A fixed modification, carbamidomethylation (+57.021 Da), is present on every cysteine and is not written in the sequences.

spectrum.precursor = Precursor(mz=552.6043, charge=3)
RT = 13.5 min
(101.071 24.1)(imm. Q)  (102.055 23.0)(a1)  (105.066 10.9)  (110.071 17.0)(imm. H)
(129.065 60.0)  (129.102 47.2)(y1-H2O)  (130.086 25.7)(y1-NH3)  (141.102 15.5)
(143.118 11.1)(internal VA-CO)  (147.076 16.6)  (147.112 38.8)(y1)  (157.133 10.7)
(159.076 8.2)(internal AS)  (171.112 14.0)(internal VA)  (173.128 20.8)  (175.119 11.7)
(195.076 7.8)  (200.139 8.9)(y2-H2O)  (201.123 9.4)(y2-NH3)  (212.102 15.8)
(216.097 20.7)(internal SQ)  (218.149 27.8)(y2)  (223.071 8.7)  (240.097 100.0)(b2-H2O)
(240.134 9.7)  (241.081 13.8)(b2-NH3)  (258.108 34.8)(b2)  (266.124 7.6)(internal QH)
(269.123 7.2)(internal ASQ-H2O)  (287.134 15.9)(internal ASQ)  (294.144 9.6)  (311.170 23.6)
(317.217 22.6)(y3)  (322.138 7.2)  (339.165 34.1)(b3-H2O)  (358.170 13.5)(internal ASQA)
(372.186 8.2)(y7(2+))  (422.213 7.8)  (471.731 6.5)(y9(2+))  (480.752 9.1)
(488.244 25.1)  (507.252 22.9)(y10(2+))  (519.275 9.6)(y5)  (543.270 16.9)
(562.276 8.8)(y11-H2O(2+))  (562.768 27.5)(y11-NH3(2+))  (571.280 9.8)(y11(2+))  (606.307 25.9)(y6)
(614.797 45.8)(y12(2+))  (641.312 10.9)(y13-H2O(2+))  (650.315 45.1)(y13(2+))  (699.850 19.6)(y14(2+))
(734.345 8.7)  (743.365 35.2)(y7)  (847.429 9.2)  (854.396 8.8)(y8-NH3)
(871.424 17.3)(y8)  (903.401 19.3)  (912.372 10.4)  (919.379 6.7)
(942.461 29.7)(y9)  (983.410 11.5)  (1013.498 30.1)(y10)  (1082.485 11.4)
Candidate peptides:
- EQVASQAAQHSSDVAK, 0.99
Modified residues: none
Elemental formula: C67H110N22O27
Calculated monoisotopic mass: 1654.7911 Da
Error: -0.0 ppm
Intensity explained: 71%
Cleavages seen: 13 of 15
From protein: Caprin-1-like (LOC116302796, A0A6P8IND7)
Precursor neutral mass: 1654.791 Da

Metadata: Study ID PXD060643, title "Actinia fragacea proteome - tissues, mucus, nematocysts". organism=Actinia fragacea. Experimental condition: extract: SDT buffer protein extract, trypsin digest. The protease used was trypsin. Tandem mass spectra were obtained on Q Exactive HF.